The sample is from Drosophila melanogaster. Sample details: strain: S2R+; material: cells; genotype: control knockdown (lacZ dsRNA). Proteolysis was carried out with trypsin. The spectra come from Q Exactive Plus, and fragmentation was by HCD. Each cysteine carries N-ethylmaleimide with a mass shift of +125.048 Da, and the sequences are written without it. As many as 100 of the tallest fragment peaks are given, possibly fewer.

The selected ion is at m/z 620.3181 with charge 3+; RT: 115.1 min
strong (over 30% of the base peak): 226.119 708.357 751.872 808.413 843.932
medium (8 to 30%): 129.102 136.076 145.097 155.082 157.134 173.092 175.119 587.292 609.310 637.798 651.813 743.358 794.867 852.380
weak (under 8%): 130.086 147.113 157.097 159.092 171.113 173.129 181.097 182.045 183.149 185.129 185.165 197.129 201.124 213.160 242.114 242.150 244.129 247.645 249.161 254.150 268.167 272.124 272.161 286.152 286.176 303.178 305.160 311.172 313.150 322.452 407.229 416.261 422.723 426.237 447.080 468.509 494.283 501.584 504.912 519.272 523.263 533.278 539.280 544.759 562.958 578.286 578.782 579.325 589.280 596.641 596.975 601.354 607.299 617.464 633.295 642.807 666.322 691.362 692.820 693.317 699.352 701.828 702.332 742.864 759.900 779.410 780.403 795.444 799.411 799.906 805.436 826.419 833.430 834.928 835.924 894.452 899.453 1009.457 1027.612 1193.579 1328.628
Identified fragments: imm. Y = 136.08, a2 = 145.10, b2-H2O = 155.08, int(AL-CO) = 157.13, b2 = 173.09, int(LS-CO) = 173.13, y1 = 175.12, int(AL) = 185.13, int(LS) = 201.12, b3-H2O = 226.12, b3 = 244.13, y3++ = 247.65, int(ALS-H2O) = 254.15, int(TAL-H2O) = 268.17, int(ALS) = 272.16, int(TAL) = 286.18, y4++ = 305.16, b5-H2O = 426.24, y3 = 494.28, y8++ = 523.26, y13+++ = 539.28, y14+++ = 562.96, y9-H2O++ = 578.29, y9-NH3++ = 578.78, y9++ = 587.29, y15+++ = 596.64, y15+++ iso1 = 596.98, y4 = 609.31, y10-H2O++ = 642.81, y10++ = 651.81, y11-H2O++ = 699.35, y11++ = 708.36, y12-H2O++ = 742.86, y12-NH3++ = 743.36, y12++ = 751.87, y13-H2O++ = 799.41, y13-NH3++ = 799.91, y13++ = 808.41, y14-H2O++ = 834.93, y14++ = 843.93, y15++ = 894.45
Proposed peptides:
- ATALSLEQHALDDYRR [0.99]
Mods: none | Elemental formula: C79H127N25O27 | Precursor error: -0.5 ppm | Intensity explained: 70% | Cleavages seen: 11 of 15 | Protein: Phosphoinositide 3-kinase (Pi3K68D, Q9VTN5) | Position in protein: 20-35 | Organism: Drosophila melanogaster